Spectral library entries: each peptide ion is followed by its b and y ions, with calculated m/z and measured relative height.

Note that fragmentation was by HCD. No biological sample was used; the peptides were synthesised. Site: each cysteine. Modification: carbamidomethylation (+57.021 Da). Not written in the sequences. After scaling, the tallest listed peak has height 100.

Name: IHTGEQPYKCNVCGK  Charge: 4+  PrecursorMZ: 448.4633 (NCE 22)
204.13 1 y2
251.15 5 b2
269.63 4 b5 2+
333.66 11 b6 2+
352.20 1 b3
364.16 12 y3
375.84 19 y9 3+
409.22 2 b4
433.20 3 y7 2+
463.23 2 y4
514.74 7 y8 2+
538.26 17 b5
563.26 100 y9 2+
664.81 4 b11 2+
666.32 6 b6
737.31 2 y6
865.40 2 y7

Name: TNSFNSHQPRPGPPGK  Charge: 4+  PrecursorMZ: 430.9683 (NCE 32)
147.11 33 y1
204.13 12 y2
216.10 33 b2
301.19 23 y3
357.53 8 y10 3+
386.54 8 y11 3+
398.24 17 y4
403.24 53 y8 2+
424.56 25 y12 3+
455.26 4 y5
467.27 10 y9 2+
473.58 18 y13 3+
502.59 43 y14 3+
535.80 46 y10 2+
552.31 30 y6
579.31 43 y11 2+
636.33 67 y12 2+
662.31 4 b12 2+
708.42 4 y7
709.87 18 y13 2+
753.38 11 y14 2+
805.47 100 y8
933.53 31 y9

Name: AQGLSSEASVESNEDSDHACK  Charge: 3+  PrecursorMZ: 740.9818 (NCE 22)
200.10 22 b2
257.12 7 b3
370.21 7 b4
457.24 2 b5
581.73 1 y10 2+
646.25 1 y11 2+
695.78 1 y12 2+
717.30 7 y6
739.30 3 y13 2+
774.82 6 y14 2+
839.34 5 y15 2+
882.85 15 y16 2+
926.37 50 y17 2+
982.91 8 y18 2+
1011.42 100 y19 2+
1162.44 1 y10
1291.49 2 y11

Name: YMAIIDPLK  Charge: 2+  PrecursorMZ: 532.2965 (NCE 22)
147.11 3 y1
295.11 36 b2
357.25 9 y3
366.15 17 b3
450.76 3 y8 2+
472.28 5 y4
479.23 6 b4
585.36 20 y5
592.32 2 b5
698.44 18 y6
707.34 2 b6
769.48 100 y7
900.52 9 y8

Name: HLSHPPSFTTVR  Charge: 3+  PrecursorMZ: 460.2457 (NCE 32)
175.12 17 y1
238.12 9 b4 2+
251.15 43 b2
274.19 2 y2
286.65 4 b5 2+
338.18 23 b3
375.24 6 y3
378.69 4 b7 2+
404.22 42 y7 2+
452.23 1 b8 2+
452.75 100 y8 2+
475.24 37 b4
476.28 13 y4
502.75 2 b9 2+
521.28 3 y9 2+
564.79 2 y10 2+
621.34 4 y11 2+
623.35 21 y5
710.38 42 y6
807.44 90 y7
904.49 28 y8

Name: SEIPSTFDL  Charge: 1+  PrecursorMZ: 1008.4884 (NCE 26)
217.08 3 b2
330.17 4 b3
427.22 2 b4
495.24 2 y4
615.30 3 b6
679.33 100 y6
762.37 7 b7
792.41 9 y7
877.39 3 b8